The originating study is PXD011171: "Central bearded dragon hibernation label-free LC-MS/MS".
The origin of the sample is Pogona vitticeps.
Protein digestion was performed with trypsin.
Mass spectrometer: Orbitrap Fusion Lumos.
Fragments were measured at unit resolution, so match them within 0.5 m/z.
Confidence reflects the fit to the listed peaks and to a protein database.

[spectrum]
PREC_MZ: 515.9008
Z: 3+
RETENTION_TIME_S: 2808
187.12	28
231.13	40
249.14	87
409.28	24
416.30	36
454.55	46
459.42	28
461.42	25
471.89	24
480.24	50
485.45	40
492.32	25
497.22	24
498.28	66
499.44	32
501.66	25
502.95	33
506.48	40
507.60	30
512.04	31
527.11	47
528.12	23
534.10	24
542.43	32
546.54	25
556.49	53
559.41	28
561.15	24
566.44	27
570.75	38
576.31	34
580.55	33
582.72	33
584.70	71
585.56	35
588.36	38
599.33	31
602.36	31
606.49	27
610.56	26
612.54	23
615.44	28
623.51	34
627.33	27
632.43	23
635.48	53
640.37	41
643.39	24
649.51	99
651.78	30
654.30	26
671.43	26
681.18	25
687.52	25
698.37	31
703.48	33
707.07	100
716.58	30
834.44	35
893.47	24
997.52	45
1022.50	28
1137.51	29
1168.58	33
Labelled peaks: y2+ at 249.14, b13+++ at 471.89, b10++ at 556.49, b11++ at 584.70, b5+ at 588.36, b12++ at 649.51, b6+ at 703.48, b13++ at 707.07, b7+ at 834.44, b8+ at 997.52, b11+ at 1168.58
Top candidate: FKKLADMYGGGEDD
Match confidence: very high, 99%
Chemical formula: C67H100N16O24S | Share of listed intensity explained: 27% | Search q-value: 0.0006 | Source protein: Cadherin-4 (CDH4, A0ABM5G5F3) | Species: Pogona vitticeps | Order taken from the database: F1-A5